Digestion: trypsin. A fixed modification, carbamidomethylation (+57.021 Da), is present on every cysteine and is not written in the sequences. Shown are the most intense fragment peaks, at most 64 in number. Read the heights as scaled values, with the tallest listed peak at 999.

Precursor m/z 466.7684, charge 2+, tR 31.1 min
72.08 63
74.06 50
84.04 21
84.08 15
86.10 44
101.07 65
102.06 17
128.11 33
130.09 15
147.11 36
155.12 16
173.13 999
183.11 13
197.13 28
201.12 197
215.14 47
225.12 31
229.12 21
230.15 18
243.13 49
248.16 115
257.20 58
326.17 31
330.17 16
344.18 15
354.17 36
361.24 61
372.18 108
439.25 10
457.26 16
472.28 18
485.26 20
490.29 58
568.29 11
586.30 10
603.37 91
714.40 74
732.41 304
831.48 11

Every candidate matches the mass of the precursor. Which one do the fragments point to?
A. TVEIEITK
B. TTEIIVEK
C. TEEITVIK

TVEIEITK, candidate A.

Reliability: 0.99
Peaks accounted for:
147.11  y1+
248.16  y2+
361.24  y3+
490.29  y4+
603.37  y5+
732.41  y6+
831.48  y7+
201.12  b2+
330.17  b3+
130.09  y1-NH3+
230.15  y2-H2O+
472.28  y4-H2O+
714.40  y6-H2O+
183.11  b2-H2O+
74.06  a1+
173.13  a2+
197.13  internal IT-H2O
215.14  internal IT
225.12  internal EI-H2O
229.12  internal VE
243.13  internal EI
326.17  internal EIT-H2O
344.18  internal EIT
354.17  internal EIE-H2O
372.18  internal EIE
457.26  internal IEIT
485.26  internal EIEI
72.08  imm. V
84.04  imm. E-H2O
84.08  imm. K-NH3
86.10  imm. L/I
102.06  imm. E